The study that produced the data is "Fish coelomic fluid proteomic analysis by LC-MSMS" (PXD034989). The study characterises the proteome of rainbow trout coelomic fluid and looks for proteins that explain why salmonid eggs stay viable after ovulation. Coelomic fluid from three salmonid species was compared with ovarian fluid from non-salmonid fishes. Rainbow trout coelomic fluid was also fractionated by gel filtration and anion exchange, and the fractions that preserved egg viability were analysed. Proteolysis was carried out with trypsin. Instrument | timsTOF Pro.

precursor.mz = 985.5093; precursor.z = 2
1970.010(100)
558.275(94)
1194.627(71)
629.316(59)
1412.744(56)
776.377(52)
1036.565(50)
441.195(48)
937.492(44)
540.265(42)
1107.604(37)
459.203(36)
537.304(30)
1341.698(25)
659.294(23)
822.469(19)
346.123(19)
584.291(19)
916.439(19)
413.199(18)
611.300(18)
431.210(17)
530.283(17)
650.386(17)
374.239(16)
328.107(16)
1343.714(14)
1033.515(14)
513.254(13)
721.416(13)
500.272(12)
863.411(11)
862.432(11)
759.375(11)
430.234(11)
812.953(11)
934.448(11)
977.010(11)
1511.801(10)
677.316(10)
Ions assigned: y3 +NLK 374.239, y4 +Y 537.304, y5 +L 650.386, y6 +A 721.416, y7 +T 822.469, y8 +D 937.492, y9 +V 1036.565, y10 +A 1107.604, y11 +S 1194.627, y12 +F 1341.698, y13 +A 1412.744, y14 +V 1511.801, y15²⁺ +L 812.953, b3 +EES 346.123, b4 +L 459.203, b5 +V 558.275, b6 +A 629.316, b7 +F 776.377, b8 +S 863.411, b9 +A 934.448, b10 +V 1033.515, b4-H2O 441.195, b5-H2O 540.265, b6-H2O 611.300, b9-H2O 916.439, a4 431.210, a5 530.283, p-NH3²⁺ 977.010, p 1970.010
Call: EESLVAFSAVDTALYNLK [99%]
Molecular formula: C89H140N20O30; Precursor mass error: -0.2 ppm; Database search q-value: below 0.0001; Observed mass: 1969.004 Da; Order not shown by the fragments: E1-S3, N16-K18